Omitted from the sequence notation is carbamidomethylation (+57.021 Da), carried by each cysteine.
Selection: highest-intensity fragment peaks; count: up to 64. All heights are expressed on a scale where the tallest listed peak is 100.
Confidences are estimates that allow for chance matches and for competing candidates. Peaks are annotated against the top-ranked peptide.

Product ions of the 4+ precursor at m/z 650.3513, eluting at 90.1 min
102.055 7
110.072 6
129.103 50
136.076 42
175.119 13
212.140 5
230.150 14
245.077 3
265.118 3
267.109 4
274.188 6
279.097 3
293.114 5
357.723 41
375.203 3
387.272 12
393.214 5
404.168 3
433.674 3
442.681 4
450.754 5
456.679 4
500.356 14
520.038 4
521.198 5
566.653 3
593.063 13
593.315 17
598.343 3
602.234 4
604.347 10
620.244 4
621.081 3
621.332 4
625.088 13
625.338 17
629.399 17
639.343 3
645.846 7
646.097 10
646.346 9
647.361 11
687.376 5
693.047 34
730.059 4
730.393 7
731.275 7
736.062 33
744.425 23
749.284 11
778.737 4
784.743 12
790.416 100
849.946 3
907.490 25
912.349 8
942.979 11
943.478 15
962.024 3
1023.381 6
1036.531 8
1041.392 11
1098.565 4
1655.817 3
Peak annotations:
175.119,y(1) +R
357.723,y(6)(2+)
450.754,y(8)(2+) +AD
566.653,y(15)(3+)
604.347,y(16)(3+) +L
647.361,y(17)(3+) +E
693.047,y(18)(3+) +H
736.062,y(19)(3+) +E
790.416,y(20)(3+) +Y
593.063,y(20)(4+)
625.088,y(21)(4+) +K
230.150,b(2) +TK
393.214,b(3) +Y
621.332,b(10)(2+)
849.946,b(14)(2+)
942.979,b(16)(2+) +AD
598.343,y(5)-NH3
962.024,y(17)-NH3(2+)
212.140,b(2)-H2O
375.203,b(3)-H2O
645.846,parent-H2O(4+)
646.097,parent-NH3(4+)
265.118,int YE-CO
293.114,int YE
102.055,imm E
110.072,imm H
136.076,imm Y
593.315,y(20)(4+) iso1
625.338,y(21)(4+) iso1
646.346,parent-NH3(4+) iso1
943.478,b(16)(2+) iso1
Candidate: TKYEHELALRQTVEADVNGLRR
Reliability: 0.90
Modified residues: none | Molecular formula: C111H184N36O36 | Error: +3.3 ppm | Intensity explained: 62% | Cleavages seen: 11 of 21 | Order not shown by the fragments: A8-R10, Q11-E14, A15-D16, V17-R21
Likely also present: EHHTDEYEYDELIVR, 3+, precursor 649.96. Ions: b(2) 267.109, y(2) 274.188, y(3) 387.272, b(3) 404.168, y(4) 500.356, b(5) 620.244, y(5) 629.399, y(6) 744.425, b(6) 749.284, y(7) 907.490, b(7) 912.349, y(8) 1036.531, b(8) 1041.392

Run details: The sample material stems from Homo sapiens. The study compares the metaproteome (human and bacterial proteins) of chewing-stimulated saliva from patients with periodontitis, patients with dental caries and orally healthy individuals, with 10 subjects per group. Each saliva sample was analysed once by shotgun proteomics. Sample details: material: stimulated saliva; extract: LysC and trypsin digest; method: nano-LC C18 reversed phase, Q Exactive HF, top12 DDA HCD. Peptides were generated by digestion with trypsin. Fragmentation was done with HCD.